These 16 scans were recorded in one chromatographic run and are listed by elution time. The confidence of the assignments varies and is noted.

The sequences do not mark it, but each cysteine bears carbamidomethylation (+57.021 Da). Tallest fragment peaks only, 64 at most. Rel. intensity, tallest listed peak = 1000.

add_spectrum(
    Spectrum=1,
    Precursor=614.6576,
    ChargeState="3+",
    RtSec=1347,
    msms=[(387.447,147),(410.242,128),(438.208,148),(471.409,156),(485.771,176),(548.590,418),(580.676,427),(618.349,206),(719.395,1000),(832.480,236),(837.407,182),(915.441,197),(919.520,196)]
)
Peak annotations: 618.349 (y5+), 719.395 (y6+), 832.480 (y7+), 919.520 (y8+)
Peptide: KKFTDESSSLTEQITK
Match confidence: 90%
Modifications: none
Calculated mass: 1840.9418 Da
Measured neutral mass: 1840.951 Da

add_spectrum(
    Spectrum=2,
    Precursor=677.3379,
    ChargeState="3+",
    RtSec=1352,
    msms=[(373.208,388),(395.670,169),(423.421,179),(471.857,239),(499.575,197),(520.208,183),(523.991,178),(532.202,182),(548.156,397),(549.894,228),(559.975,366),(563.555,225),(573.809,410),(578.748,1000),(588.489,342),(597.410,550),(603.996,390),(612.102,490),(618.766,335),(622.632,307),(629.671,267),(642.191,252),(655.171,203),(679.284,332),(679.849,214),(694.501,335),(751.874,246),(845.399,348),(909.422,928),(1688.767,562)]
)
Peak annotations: 373.208 (y3+), 751.874 (y13++), 1688.767 (y15+), 909.422 (y16++)
Peptide: VIEADSNIEKNDSLEPEK
Match confidence: 60%
Measured neutral mass: 2028.992 Da

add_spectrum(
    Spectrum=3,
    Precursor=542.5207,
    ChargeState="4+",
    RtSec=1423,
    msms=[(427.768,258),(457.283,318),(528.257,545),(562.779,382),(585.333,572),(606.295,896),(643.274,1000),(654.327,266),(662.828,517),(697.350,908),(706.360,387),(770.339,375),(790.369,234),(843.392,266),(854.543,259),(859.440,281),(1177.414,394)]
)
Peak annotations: 528.257 (y4+), 643.274 (y5+), 843.392 (y7+), 859.440 (b7+), 562.779 (b9++), 606.295 (b10++), 662.828 (b11++), 706.360 (b12++), 654.327 (b11-NH3++), 697.350 (b12-H2O++)
Peptide: RM(+15.99)ELEALHQSLSIDSEHR
Match confidence: 90%
Modifications: oxidation on M2
Calculated mass: 2166.0488 Da
Measured neutral mass: 2166.054 Da

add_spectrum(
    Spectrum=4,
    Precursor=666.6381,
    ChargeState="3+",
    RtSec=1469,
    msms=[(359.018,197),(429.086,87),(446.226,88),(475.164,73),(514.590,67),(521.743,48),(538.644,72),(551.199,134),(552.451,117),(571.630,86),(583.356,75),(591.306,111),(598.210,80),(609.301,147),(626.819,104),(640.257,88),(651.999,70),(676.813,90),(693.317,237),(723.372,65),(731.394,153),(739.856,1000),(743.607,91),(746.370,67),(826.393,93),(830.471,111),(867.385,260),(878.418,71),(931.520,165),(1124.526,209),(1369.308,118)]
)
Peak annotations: 609.301 (y5+), 867.385 (y7+), 1124.526 (y9+), 626.819 (y10++), 739.856 (y12++), 878.418 (y14++), 551.199 (internal EEYE)
Peptide: (-17.03)-QMYNPEKEKEEYEAAR
Match confidence: 90%
Modifications: cyclisation to pyroglutamate on the N-terminus
Calculated mass: 1996.8837 Da
Measured neutral mass: 1996.892 Da

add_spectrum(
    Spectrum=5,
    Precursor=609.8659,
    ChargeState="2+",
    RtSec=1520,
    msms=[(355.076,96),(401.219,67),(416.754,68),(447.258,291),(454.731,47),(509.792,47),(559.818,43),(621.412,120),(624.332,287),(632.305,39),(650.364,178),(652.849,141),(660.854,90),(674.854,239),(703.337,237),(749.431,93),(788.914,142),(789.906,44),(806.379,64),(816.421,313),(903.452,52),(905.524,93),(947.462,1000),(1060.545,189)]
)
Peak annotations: 650.364 (y5+), 749.431 (y6+), 905.524 (y8+)
Peptide: ISLGVVPSYKR
Match confidence: 90%
Modifications: none
Calculated mass: 1217.7132 Da
Measured neutral mass: 1217.717 Da

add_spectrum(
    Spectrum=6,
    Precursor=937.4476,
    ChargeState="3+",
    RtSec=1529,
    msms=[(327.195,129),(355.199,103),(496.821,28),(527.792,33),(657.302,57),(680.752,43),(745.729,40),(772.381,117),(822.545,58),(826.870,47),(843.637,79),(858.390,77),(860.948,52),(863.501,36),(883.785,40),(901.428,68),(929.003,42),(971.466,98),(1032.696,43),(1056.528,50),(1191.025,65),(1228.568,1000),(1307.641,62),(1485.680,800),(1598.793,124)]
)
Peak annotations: 772.381 (y7+), 901.428 (y8+), 1485.680 (y14+), 1228.568 (y23++), 355.199 (b4+), 1307.641 (b13-H2O+)
Peptide: TPGVPGDETTEKLPDESGVEPTENSPK
Match confidence: 60%
Measured neutral mass: 2809.321 Da

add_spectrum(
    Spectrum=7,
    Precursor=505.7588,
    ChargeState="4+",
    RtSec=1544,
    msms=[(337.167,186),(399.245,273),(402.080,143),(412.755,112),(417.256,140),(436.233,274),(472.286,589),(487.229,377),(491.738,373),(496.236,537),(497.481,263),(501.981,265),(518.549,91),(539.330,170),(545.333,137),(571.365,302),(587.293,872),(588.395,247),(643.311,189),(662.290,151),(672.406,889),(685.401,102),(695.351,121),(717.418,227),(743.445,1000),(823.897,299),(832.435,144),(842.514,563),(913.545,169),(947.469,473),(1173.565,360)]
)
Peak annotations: 717.418 (y6+), 832.435 (y7+), 947.469 (y8+), 1173.565 (y10+), 587.293 (y10++), 823.897 (y14++), 643.311 (b11-H2O++)
Peptide: FLLDKTEPEDDEAEKLK
Match confidence: 90%
Modifications: none
Calculated mass: 2019.0048 Da
Measured neutral mass: 2019.006 Da

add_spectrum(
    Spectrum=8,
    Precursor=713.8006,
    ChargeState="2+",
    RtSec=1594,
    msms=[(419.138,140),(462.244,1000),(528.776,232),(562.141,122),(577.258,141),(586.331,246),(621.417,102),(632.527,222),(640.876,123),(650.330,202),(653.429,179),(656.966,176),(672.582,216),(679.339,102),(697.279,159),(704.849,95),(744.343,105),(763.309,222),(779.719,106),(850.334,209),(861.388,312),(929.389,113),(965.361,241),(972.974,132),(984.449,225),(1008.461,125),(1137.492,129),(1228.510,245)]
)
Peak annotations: 462.244 (y4+), 577.258 (y5+), 861.388 (y7+), 1008.461 (y8+), 1137.492 (y9+), 419.138 (b4+), 850.334 (b7+), 965.361 (b8+)
Peptide: DSSEFFHDPSMK
Match confidence: 90%
Modifications: none
Calculated mass: 1425.5871 Da
Measured neutral mass: 1425.587 Da

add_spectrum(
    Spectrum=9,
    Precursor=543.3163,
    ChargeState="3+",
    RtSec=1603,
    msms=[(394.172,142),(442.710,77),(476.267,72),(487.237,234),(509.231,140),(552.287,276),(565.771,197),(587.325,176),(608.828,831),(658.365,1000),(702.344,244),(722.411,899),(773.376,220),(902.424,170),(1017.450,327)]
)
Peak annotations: 552.287 (y9++), 608.828 (y10++), 658.365 (y11++), 722.411 (y12++)
Peptide: AIKVIMLAQEEARR
Match confidence: 90%
Modifications: none
Calculated mass: 1626.9239 Da
Source protein: Chaperone protein ClpC1, chloroplastic (CLPC1, Q9FI56)
Measured neutral mass: 1626.927 Da

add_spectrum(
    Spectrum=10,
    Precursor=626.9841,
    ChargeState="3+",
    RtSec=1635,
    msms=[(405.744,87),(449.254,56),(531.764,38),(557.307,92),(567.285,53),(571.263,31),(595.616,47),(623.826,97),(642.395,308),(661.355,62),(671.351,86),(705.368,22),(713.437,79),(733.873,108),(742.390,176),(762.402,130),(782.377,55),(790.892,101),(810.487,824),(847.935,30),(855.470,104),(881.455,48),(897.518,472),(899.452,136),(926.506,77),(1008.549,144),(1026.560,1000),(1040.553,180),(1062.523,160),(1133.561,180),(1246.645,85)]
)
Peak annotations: 661.355 (y6+), 762.402 (y7+), 899.452 (y8+), 1062.523 (y9+), 531.764 (y9++), 1133.561 (y10+), 567.285 (y10++), 1246.645 (y11+), 623.826 (y11++), 733.873 (y13++), 790.892 (y14++), 881.455 (y8-H2O+), 782.377 (y14-NH3++)
Peptide: ANLNGYLAYHTGQSLEK
Match confidence: 99%
Modifications: none
Calculated mass: 1877.9272 Da
Measured neutral mass: 1877.930 Da
Another precursor seems to contribute: VINALANPIDGR, 2+, precursor 626.85. Ions: 557.307 (y5+), 671.351 (y6+), 742.390 (y7+), 855.470 (y8+), 926.506 (y9+), 1040.553 (y10+)

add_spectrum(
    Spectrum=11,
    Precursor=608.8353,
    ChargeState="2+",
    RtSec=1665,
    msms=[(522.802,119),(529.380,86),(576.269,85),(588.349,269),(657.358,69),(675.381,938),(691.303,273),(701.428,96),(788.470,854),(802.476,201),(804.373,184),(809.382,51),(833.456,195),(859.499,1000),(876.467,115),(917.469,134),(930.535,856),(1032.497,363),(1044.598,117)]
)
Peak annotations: 588.349 (y5+), 675.381 (y6+), 788.470 (y7+), 859.499 (y8+), 930.535 (y9+), 657.358 (y6-H2O+)
Peptide: AGSAAALSSLVNR
Match confidence: 90%
Modifications: none
Calculated mass: 1215.6571 Da
Measured neutral mass: 1215.656 Da

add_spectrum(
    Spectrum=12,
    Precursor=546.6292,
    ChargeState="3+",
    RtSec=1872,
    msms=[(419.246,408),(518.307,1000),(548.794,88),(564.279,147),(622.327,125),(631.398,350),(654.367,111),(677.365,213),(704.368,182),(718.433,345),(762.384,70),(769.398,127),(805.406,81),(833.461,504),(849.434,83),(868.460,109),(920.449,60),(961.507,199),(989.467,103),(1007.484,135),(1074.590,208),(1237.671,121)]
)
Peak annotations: 419.246 (y3+), 518.307 (y4+), 631.398 (y5+), 718.433 (y6+), 833.461 (y7+), 961.507 (y8+), 1074.590 (y9+), 1237.671 (y10+), 564.279 (b5+), 677.365 (b6+), 805.406 (b7+), 920.449 (b8+), 1007.484 (b9+), 989.467 (b9-H2O+)
Peptide: SANKYLQDSIVLMR
Match confidence: 99%
Modifications: none
Calculated mass: 1636.8607 Da
Measured neutral mass: 1636.866 Da

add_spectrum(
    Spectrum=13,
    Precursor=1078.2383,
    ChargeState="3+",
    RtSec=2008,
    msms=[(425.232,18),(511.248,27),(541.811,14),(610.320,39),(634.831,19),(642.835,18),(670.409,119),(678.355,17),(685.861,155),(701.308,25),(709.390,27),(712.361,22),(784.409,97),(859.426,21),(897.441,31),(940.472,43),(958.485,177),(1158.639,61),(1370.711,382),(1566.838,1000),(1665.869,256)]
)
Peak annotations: 670.409 (y6+), 1158.639 (y11+), 1370.711 (y13+), 685.861 (y13++), 1566.838 (y15+), 859.426 (b8+), 958.485 (b9+), 784.409 (b15++), 940.472 (b9-H2O+), 511.248 (internal PVEAN), 610.320 (internal PVEANV)
Peptide: SKEVDATQVPVEANVVPVPDSTSNVPVVEVK
Match confidence: 60%
Measured neutral mass: 3231.693 Da

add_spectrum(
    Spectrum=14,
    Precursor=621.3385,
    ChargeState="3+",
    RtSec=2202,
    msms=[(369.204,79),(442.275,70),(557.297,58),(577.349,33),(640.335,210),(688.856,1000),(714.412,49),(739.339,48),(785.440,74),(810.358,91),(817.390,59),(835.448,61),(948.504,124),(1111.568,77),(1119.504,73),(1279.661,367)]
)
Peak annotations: 577.349 (y5+), 714.412 (y6+), 785.440 (y7+), 948.504 (y8+), 1111.568 (y9+), 1279.661 (y11+), 640.335 (y11++), 688.856 (y12++), 835.448 (b16-H2O++)
Peptide: SVSIVPPAYYAHLAAFR
Match confidence: 90%
Modifications: none
Calculated mass: 1860.9887 Da
Measured neutral mass: 1860.994 Da

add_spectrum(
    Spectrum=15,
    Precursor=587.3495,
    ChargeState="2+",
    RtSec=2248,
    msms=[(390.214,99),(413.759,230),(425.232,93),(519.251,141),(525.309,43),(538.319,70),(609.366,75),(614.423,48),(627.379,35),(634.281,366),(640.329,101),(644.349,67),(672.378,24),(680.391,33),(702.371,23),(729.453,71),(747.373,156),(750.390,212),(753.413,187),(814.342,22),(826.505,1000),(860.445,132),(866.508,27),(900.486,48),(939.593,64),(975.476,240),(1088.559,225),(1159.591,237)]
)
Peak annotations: 614.423 (y6+), 729.453 (y7+), 826.505 (y8+), 413.759 (y8++), 939.593 (y9+), 609.366 (internal PDLVIA)
Peptide: SFIPDLVIAAK
Match confidence: 90%
Modifications: none
Calculated mass: 1172.6805 Da
Measured neutral mass: 1172.684 Da

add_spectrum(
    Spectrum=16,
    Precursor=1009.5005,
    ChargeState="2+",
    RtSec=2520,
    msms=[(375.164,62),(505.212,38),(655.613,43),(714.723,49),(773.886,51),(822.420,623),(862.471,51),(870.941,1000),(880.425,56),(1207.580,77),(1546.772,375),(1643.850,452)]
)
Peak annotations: 880.425 (y8+), 1207.580 (y11+), 1546.772 (y14+), 773.886 (y14++), 1643.850 (y15+), 822.420 (y15++), 870.941 (y16++), 375.164 (b3+)
Peptide: NYPPPLEVIDEYGADAVR
Match confidence: 90%
Modifications: none
Calculated mass: 2016.9793 Da
Measured neutral mass: 2016.986 Da

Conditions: The biological source of the sample is Arabidopsis thaliana. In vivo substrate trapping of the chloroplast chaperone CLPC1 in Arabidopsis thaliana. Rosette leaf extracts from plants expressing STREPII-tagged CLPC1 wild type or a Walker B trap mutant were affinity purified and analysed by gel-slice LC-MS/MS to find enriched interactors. Experimental condition: material: rosette leaf, StrepTactin affinity eluate. Proteins were digested with trypsin. Instrument used: Q Exactive.